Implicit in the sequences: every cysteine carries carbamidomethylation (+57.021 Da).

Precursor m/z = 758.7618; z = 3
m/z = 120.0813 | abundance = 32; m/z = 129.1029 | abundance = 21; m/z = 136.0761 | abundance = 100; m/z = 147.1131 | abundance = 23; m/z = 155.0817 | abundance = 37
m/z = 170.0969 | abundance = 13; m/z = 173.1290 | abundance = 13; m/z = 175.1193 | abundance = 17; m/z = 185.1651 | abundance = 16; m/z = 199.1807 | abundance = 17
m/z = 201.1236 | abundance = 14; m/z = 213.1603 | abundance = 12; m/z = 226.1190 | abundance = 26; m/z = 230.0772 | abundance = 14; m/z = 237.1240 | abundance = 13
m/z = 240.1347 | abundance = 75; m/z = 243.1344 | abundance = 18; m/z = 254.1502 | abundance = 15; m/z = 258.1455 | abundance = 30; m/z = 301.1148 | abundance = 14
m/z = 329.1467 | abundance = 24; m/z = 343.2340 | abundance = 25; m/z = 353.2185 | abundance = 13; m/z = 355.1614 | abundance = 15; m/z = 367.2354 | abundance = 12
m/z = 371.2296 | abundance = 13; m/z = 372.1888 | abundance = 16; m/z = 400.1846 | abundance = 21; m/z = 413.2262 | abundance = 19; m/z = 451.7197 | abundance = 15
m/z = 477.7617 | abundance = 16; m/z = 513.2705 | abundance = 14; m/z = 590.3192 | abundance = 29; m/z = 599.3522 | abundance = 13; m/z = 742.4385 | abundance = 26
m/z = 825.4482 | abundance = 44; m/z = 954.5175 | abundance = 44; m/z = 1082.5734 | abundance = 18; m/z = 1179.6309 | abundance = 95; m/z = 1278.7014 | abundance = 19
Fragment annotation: 175.1193 y1 +R | 742.4385 y6 | 954.5175 y8 +PD | 477.7617 y8++ | 1082.5734 y10 +GA | 1179.6309 y11 +P | 590.3192 y11++ | 1278.7014 y12 +V | 258.1455 b3 +GTV | 371.2296 b4 +L | 240.1347 b3-H2O | 353.2185 b4-H2O | 343.2340 a4 | 155.0817 int. PG | 173.1290 int. TV-CO | 185.1651 int. VL-CO | 201.1236 int. TV | 213.1603 int. VL | 226.1190 int. PGA | 230.0772 int. DN | 254.1502 int. VPG | 301.1148 int. ADN | 329.1467 int. DNV | 367.2354 int. IVPG | 400.1846 int. ADNV | 120.0813 immonium F
Top hit: GTVLLADNVIVPGAPDFLAHVR
Est. probability: 0.90
Molecular formula: C104H168N28O29 | Theoretical neutral mass: 2273.2532 Da | Precursor mass error: +4.6 ppm | Share of listed intensity explained: 66% | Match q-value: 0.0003 | Observed mass: 2273.264 Da | Order taken from the database: G1-V3, L5-I10, G13-A14, P15-D16, F17-V21

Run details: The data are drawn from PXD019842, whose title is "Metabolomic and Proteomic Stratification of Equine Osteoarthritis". Source organism: Equus caballus. Synovial fluid from horses with varying osteoarthritis severity was analysed by label-free proteomics, both native and after ProteoMiner depletion. The study aims to find protein markers that stratify osteoarthritis severity. Sample conditions: material: synovial fluid; extract: ProteoMiner depleted. The protease here was trypsin. Note that the instrument was Q Exactive.